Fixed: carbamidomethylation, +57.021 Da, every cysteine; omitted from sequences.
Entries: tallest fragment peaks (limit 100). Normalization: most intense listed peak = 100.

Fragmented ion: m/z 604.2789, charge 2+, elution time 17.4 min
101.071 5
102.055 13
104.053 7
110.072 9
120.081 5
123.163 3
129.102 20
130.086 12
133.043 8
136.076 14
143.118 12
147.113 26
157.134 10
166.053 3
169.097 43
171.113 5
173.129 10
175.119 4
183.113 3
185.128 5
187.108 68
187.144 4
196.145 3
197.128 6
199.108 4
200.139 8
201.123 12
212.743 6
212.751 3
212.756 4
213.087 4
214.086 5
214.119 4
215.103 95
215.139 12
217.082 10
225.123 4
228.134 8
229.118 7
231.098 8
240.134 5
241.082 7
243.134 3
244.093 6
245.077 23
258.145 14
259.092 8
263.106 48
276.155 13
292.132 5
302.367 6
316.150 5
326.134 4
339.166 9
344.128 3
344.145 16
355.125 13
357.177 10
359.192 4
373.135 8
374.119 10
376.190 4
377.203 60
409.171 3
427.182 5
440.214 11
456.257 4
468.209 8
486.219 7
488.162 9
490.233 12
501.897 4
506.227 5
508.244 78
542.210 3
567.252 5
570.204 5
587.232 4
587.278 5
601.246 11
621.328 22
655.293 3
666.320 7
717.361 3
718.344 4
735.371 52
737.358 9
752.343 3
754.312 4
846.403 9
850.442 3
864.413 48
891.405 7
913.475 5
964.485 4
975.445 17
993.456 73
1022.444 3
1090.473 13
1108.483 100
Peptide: VDEENIMTEK (0.99)
Formula: C49H82N12O21S
Matched intensity: 70%
Bonds covered: 9 of 9
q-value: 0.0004
Ions assigned:
ion	m/z
immonium E	102.06
immonium M	104.05
y1-H2O	129.10
y1-NH3	130.09
y1	147.11
a2	187.11
internal-NI-CO	200.14
internal-TE-H2O	213.09
b2	215.10
internal-DE-CO	217.08
internal-NI	228.13
internal-TE	231.10
internal-EE-H2O	241.08
internal-EN	244.09
internal-DE	245.08
y2-H2O	258.15
internal-EE	259.09
y2	276.16
a3	316.15
b3-H2O	326.13
internal-ENI-H2O	339.17
b3	344.15
internal-EEN-H2O	355.13
internal-ENI	357.18
y3-H2O	359.19
internal-EEN	373.14
internal-DEE	374.12
y3	377.20
internal-EENI	486.22
internal-DEEN	488.16
y4-H2O	490.23
y4	508.24
b5-NH3	570.20
b5	587.23
y5	621.33
y6-H2O	717.36
y6-NH3	718.34
y6	735.37
y7-H2O	846.40
y7	864.41
y8-H2O	975.45
y8	993.46
y9-H2O	1090.47
y9	1108.48

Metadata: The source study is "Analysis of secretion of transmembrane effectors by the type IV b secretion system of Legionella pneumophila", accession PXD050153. The sample originates from Legionella pneumophila. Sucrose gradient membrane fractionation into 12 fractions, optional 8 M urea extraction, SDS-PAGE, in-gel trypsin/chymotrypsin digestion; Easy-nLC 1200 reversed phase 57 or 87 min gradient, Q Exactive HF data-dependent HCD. Proteins were subjected to digestion with trypsin. Acquired with HCD fragmentation.